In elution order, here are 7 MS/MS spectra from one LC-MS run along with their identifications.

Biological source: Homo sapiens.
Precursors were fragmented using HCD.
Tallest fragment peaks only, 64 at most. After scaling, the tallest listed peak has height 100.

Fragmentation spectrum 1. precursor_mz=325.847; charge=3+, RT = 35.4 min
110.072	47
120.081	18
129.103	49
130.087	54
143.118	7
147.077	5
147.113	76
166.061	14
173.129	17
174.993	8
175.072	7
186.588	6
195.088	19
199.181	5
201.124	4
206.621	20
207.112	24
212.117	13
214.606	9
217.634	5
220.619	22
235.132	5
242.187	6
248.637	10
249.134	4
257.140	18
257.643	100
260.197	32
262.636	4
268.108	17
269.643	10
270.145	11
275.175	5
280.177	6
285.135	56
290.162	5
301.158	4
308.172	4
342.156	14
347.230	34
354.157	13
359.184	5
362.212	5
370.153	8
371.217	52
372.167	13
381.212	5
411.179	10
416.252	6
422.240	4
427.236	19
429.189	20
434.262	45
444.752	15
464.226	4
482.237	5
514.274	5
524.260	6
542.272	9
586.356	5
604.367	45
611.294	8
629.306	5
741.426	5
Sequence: SFHGLSSLK (confidence 99%)
Bonds covered: 8 of 8 | Neutral mass: 974.519 Da
Marked peaks: {"110.07": "H immonium", "120.08": "F immonium", "129.10": "y1-H2O", "130.09": "y1-NH3", "147.08": "internal SS-CO", "147.11": "y1", "173.13": "internal LS-CO", "175.07": "internal SS", "186.59": "b3(2+)", "195.09": "internal HG", "201.12": "internal LS", "207.11": "a2", "217.63": "y4(2+)", "242.19": "y2-H2O", "257.14": "internal FH-CO", "260.20": "y2", "262.64": "b5-H2O(2+)", "285.14": "internal FH", "308.17": "internal HGL", "342.16": "internal FHG", "347.23": "y3", "354.16": "b3-H2O", "362.21": "y7-H2O(2+)", "371.22": "y7(2+)", "372.17": "b3", "411.18": "b4-H2O", "416.25": "y4-H2O", "429.19": "b4", "434.26": "y4", "444.75": "y8(2+)", "514.27": "a5", "524.26": "b5-H2O", "542.27": "b5", "586.36": "y6-H2O", "604.37": "y6", "611.29": "b6-H2O", "629.31": "b6", "741.43": "y7"}

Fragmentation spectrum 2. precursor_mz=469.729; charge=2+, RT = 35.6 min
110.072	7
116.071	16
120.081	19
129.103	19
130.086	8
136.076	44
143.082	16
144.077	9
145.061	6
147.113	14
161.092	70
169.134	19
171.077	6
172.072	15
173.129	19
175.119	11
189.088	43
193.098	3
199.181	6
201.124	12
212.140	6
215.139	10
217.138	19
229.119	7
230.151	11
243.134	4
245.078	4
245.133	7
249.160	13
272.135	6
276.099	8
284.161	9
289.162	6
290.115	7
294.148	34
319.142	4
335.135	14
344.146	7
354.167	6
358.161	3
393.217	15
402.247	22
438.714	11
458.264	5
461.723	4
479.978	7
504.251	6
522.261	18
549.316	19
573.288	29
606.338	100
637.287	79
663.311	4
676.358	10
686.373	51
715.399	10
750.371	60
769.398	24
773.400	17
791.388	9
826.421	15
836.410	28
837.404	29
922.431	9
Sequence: TSLDEVM[Oxidation]K (confidence 99%)
Bonds covered: 7 of 7 | Neutral mass: 937.443 Da
Marked peaks: {"129.10": "y1-H2O", "130.09": "y1-NH3", "147.11": "y1", "161.09": "a2", "171.08": "b2-H2O", "189.09": "b2", "230.15": "y2-CH4SO", "284.16": "b3-H2O", "294.15": "y2", "344.15": "internal DEV", "358.16": "internal LDE", "393.22": "y3", "458.26": "y4-CH4SO", "504.25": "y4-H2O", "522.26": "y4", "573.29": "y5-CH4SO", "637.29": "y5", "686.37": "y6-CH4SO", "750.37": "y6", "837.40": "y7"}

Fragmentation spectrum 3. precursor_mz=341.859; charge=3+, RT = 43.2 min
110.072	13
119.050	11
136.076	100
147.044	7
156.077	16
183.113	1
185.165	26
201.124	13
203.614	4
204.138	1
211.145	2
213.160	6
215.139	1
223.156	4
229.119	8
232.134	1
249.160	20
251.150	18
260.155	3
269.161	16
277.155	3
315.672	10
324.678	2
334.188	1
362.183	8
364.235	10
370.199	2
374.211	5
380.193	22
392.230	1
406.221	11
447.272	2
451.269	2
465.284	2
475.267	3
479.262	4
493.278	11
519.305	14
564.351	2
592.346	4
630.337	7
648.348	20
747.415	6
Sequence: YLVELHLH (confidence 99%)
Bonds covered: 6 of 7 | Neutral mass: 1022.555 Da
Marked peaks: {"110.07": "H immonium", "136.08": "Y immonium", "156.08": "y1", "185.17": "internal LV-CO", "201.12": "internal VE-CO", "203.61": "y3(2+)", "213.16": "internal LV", "229.12": "internal VE", "249.16": "a2", "251.15": "y2-H2O", "260.16": "y4(2+)", "269.16": "y2", "277.16": "b2", "315.67": "y5-H2O(2+)", "324.68": "y5(2+)", "362.18": "internal ELH-H2O", "364.24": "internal LHL", "374.21": "y6(2+)", "380.19": "internal ELH", "406.22": "y3", "479.26": "internal VELH", "493.28": "internal ELHL", "519.31": "y4", "630.34": "y5-H2O", "648.35": "y5", "747.42": "y6"}

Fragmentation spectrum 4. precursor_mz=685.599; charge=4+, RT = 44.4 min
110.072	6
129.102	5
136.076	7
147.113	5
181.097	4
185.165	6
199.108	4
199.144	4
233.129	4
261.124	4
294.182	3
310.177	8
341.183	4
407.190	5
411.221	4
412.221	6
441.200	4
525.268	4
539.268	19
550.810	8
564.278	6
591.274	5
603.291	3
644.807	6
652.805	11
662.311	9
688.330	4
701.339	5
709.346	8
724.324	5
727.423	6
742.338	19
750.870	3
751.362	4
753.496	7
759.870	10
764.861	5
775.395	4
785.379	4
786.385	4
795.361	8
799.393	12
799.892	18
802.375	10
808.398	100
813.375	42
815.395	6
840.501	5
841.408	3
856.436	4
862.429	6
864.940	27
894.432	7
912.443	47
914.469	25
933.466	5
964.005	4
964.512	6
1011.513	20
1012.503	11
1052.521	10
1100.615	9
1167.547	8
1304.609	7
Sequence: APSGVSGEGAVVLPTIHDHINYNTYK (confidence 98%)
Bonds covered: 17 of 25 | Neutral mass: 2738.367 Da
Marked peaks: {"110.07": "H immonium", "129.10": "y1-H2O", "136.08": "Y immonium", "147.11": "y1", "181.10": "internal PT-H2O", "199.11": "internal PT", "199.14": "internal VV", "310.18": "y2", "341.18": "internal PSGV", "411.22": "y3", "412.22": "b5", "525.27": "y4", "539.27": "y13(3+)", "564.28": "internal PTIHD", "652.81": "y10(2+)", "688.33": "y5", "701.34": "internal PTIHDH", "709.35": "y11(2+)", "724.32": "b9-H2O", "742.34": "b9", "750.87": "y12-H2O(2+)", "751.36": "y12-NH3(2+)", "759.87": "y12(2+)", "785.38": "a10", "795.36": "b10-H2O", "799.39": "y13-H2O(2+)", "799.89": "y13-NH3(2+)", "802.38": "y6", "808.40": "y13(2+)", "813.38": "b10", "856.44": "y14-NH3(2+)", "864.94": "y14(2+)", "894.43": "b11-H2O", "912.44": "b11", "914.47": "y15(2+)", "964.01": "y16(2+)", "964.51": "y16(2+) iso1", "1011.51": "b12", "1052.52": "y8", "1167.55": "y9", "1304.61": "y10"}

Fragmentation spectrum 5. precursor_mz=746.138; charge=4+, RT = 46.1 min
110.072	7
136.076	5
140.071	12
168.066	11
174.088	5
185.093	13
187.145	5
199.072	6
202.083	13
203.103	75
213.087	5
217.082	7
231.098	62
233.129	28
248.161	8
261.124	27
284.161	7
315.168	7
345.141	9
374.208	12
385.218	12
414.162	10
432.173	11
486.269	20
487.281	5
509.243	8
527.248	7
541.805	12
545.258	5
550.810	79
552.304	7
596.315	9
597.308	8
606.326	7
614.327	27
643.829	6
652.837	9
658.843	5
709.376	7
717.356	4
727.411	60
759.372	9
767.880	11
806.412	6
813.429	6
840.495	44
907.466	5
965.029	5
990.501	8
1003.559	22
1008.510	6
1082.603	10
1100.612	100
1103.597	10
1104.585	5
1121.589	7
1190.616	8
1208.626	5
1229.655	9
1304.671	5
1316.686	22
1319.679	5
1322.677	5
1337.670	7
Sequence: TENSLGNSLHPTVTTISEPYIIQTHTK (confidence 99%)
Bonds covered: 15 of 26 | Neutral mass: 2980.523 Da
Marked peaks: {"110.07": "H immonium", "136.08": "Y immonium", "174.09": "internal NS-CO", "199.07": "internal SE-H2O", "202.08": "internal NS", "203.10": "a2", "213.09": "b2-H2O", "217.08": "internal SE", "231.10": "b2", "233.13": "internal PY-CO", "248.16": "y2", "261.12": "internal PY", "315.17": "internal NSL", "345.14": "b3", "374.21": "internal PYI", "385.22": "y3", "414.16": "b4-H2O", "432.17": "b4", "486.27": "y4", "527.25": "b10(2+)", "541.81": "y9-H2O(2+)", "545.26": "b5", "550.81": "y9(2+)", "596.32": "y5-H2O", "606.33": "y10-H2O(2+)", "614.33": "y5", "658.84": "y11(2+)", "717.36": "b14-H2O(2+)", "727.41": "y6", "767.88": "b15-H2O(2+)", "840.50": "y7", "965.03": "y17(2+)", "1003.56": "y8", "1082.60": "y9-H2O", "1100.61": "y9", "1229.66": "y10", "1316.69": "y11"}

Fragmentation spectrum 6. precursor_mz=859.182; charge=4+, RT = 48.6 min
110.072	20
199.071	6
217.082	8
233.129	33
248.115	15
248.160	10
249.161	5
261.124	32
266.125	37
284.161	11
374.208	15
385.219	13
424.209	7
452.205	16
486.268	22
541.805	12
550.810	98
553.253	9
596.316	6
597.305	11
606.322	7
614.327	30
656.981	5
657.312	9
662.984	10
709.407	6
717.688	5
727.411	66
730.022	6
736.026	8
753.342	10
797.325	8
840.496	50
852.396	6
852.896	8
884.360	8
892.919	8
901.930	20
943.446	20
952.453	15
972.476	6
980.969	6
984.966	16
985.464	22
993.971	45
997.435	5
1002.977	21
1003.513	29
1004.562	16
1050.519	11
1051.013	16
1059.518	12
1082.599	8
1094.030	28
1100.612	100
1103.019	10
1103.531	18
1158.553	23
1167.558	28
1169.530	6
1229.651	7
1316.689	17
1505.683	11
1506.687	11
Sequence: GAHWTEN[Deamidated]SLGNSLHPTVTTISEPYIIQTHTK (confidence 99%)
Bonds covered: 20 of 30 | Neutral mass: 3432.699 Da
Marked peaks: {"110.07": "H immonium", "199.07": "internal SE-H2O", "217.08": "internal SE", "233.13": "internal PY-CO", "248.12": "b3-H2O", "248.16": "y2", "261.12": "internal PY", "266.13": "b3", "374.21": "internal PYI", "385.22": "y3", "424.21": "a4", "452.21": "b4", "486.27": "y4", "541.81": "y9-H2O(2+)", "550.81": "y9(2+)", "553.25": "b5", "596.32": "y5-H2O", "597.31": "y5-NH3", "606.32": "y10-H2O(2+)", "614.33": "y5", "709.41": "y6-H2O", "727.41": "y6", "753.34": "b14(2+)", "797.33": "b7", "840.50": "y7", "852.40": "b16(2+)", "852.90": "b16(2+) iso1", "884.36": "b8", "892.92": "b17-H2O(2+)", "901.93": "b17(2+)", "943.45": "b18-H2O(2+)", "952.45": "b18(2+)", "993.97": "b19-H2O(2+)", "997.44": "b9", "1002.98": "b19(2+)", "1050.52": "b20-H2O(2+)", "1051.01": "b20-NH3(2+)", "1059.52": "b20(2+)", "1082.60": "y9-H2O", "1094.03": "b21-H2O(2+)", "1100.61": "y9", "1158.55": "b22-H2O(2+)", "1167.56": "b22(2+)", "1229.65": "y10", "1316.69": "y11", "1505.68": "b14", "1506.69": "b14 iso1"}

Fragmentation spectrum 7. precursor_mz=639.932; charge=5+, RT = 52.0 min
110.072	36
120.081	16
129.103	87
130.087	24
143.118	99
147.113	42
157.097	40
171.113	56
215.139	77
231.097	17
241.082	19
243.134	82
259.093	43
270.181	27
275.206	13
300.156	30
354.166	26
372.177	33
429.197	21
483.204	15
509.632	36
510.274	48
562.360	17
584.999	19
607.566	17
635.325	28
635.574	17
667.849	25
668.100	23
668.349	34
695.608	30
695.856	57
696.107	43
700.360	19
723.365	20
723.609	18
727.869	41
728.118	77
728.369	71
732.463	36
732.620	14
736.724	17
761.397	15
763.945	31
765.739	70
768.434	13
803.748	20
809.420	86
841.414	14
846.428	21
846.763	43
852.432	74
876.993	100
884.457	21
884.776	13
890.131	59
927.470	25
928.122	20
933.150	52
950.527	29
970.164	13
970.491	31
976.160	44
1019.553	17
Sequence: VGLEELEMSGNHFPEIRPGSFHGLSSLKK (confidence 99%)
Bonds covered: 15 of 28 | Neutral mass: 3194.624 Da
Marked peaks: {"110.07": "H immonium", "120.08": "F immonium", "129.10": "a2", "130.09": "y1-NH3", "143.12": "internal GL-CO", "147.11": "y1", "157.10": "b2", "171.11": "internal GL", "215.14": "internal LE-CO", "231.10": "internal EE-CO", "241.08": "internal EE-H2O", "243.13": "internal LE", "259.09": "internal EE", "270.18": "b3", "275.21": "y2", "300.16": "internal GLE", "354.17": "internal LEE-H2O", "372.18": "internal LEE", "429.20": "internal GLEE", "509.63": "y14(3+)", "562.36": "y5", "585.00": "y16(3+)", "732.46": "y7", "736.72": "y20(3+)", "763.95": "y14(2+)", "765.74": "y21(3+)", "809.42": "y22(3+)", "852.43": "y23(3+)", "876.99": "y16(2+)", "890.13": "y24(3+)", "933.15": "y25(3+)", "950.53": "y17(2+)", "976.16": "y26(3+)"}